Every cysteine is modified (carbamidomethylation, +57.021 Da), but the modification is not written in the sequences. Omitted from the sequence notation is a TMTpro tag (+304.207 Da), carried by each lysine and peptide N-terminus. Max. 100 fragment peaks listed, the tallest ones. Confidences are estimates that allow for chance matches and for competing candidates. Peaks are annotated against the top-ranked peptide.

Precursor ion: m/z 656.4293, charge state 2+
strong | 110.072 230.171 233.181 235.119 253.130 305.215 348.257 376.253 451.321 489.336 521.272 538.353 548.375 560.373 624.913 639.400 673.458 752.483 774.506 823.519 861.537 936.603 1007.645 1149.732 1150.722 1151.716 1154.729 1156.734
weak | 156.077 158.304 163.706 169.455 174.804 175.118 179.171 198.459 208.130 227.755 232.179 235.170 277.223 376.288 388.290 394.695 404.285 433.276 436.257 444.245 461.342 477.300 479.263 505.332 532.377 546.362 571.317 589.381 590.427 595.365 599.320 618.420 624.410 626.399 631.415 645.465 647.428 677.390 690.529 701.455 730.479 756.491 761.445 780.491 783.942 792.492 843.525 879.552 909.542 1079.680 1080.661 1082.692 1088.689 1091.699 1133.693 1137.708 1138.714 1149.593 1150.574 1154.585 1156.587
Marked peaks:
ion	m/z
y1	451.321
y2	538.353
y3	639.400
y4	752.483
y5	823.519
y6	936.603
b1	376.253
b2	489.336
b3	560.373
b4	673.458
b5	774.506
b6	861.537
b5-H2O	756.491
b6-H2O	843.525
a1	348.257
a2	461.342
a3	532.377
a4	645.465
p-H2O++	647.428
intact tag	305.215
Candidate sequences: {"ALAITSK": "high"}
Mods: only the fixed ones | Formula: C47[13C]14H108N10[15N]4O16 | Cleavages seen: 6 of 6 | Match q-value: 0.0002 | Protein match: RNA polymerase-associated protein RTF1 homolog (RTF1, Q92541)

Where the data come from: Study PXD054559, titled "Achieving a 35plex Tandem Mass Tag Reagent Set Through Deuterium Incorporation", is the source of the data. The sample material stems from Homo sapiens. The sample: material: cells. Digested with trypsin. Fragmentation mode: HCD.